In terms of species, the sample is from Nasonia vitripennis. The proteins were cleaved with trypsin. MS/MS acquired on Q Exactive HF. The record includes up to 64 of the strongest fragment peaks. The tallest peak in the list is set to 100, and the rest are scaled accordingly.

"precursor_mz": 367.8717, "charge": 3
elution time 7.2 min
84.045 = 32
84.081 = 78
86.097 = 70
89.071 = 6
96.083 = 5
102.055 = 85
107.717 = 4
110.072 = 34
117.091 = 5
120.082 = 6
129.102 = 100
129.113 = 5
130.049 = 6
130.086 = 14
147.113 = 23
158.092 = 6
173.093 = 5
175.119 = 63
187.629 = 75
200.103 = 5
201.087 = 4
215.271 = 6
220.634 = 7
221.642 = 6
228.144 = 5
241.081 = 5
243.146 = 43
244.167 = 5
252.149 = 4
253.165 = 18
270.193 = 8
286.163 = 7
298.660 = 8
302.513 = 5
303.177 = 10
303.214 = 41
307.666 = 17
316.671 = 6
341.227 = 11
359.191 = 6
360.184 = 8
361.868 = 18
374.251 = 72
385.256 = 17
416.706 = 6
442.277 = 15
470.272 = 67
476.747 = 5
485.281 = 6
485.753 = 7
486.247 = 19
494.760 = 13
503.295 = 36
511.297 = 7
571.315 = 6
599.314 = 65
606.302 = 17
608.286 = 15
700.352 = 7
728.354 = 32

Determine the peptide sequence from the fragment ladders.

Since the precursor at m/z 367.8717 has charge 3+, its neutral mass is 1100.593 Da.

y series, read from the C-terminus, starting from water plus a proton (19.018):
y1 175.119: +156.101 = R
y2 303.214: +128.095 = K
y3 374.251: +71.037 = A
y4 503.295: +129.044 = E
The last y ion falls 598.31 short of MH+, which corresponds to an unassigned stretch

b ions in order from the N-terminus, measured from a proton (1.007):
b2 270.193: +269.186 = a gap (could be L/I + R, in either order)
b3 341.227: +71.034 = A
b4 470.272: +129.045 = E
b5 599.314: +129.042 = E
b6 728.354: +129.040 = E
Taking water and the last b ion from MH+ leaves 355.24 = an unassigned stretch

Together the steps give [269.186]AEEEAKR, with each open stretch written as its mass.

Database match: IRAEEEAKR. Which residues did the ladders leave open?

The gap of 269.186 is IR, calculated 269.185.
Peptide mass: 1100.594 Da (calculated).

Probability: 99%
Peaks accounted for: {"immonium E": 102.055, "immonium K-NH3": 84.081, "y3++": 187.629, "y3": 374.251, "immonium L/I": 86.097, "b4": 470.272, "b5": 599.314, "y1": 175.119, "y4-H2O++": 243.146, "y2": 303.214, "y4": 503.295, "immonium E-H2O": 84.045, "b6": 728.354, "y8-NH3++": 486.247, "p-H2O+++": 361.868, "b2-NH3": 253.165, "y5-H2O++": 307.666, "a4": 442.277, "y8++": 494.760, "b3": 341.227, "b2": 270.193, "y8-H2O++": 485.753, "y4-H2O": 485.281, "y5++": 316.671, "a5": 571.315, "y1-NH3": 158.092, "y7++": 416.706, "immonium R": 129.113, "int(RA)": 228.144, "int(AE-CO)": 173.093, "int(AE)": 201.087, "y4++": 252.149}